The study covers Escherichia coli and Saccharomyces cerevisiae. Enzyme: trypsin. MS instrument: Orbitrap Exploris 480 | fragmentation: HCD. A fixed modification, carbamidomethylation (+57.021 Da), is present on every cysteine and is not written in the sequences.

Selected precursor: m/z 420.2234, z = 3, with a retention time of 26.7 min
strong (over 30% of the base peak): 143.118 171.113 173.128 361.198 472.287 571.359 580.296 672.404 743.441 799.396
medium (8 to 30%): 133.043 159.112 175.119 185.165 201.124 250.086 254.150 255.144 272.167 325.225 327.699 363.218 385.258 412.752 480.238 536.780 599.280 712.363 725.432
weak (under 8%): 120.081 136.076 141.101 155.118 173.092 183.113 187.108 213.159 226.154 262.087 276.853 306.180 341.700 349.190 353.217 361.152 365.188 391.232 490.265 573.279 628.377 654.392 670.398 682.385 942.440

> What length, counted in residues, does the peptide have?
Number of residues: 10.

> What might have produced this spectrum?
VSITERPDWR
Assignment confidence: 0.99

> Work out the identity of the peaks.
159.11 a2 | 175.12 y1 | 187.11 b2 | 361.20 y2 | 480.24 y7++ | 536.78 y8++ | 573.28 y4 | 580.30 y9++ | 942.44 y7-NH3

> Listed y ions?
y1, y2, y4, y7, y8 and y9.

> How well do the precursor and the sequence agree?
Calculated m/z: 420.2228; error: +1.4 ppm.

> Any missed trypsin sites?
No, none.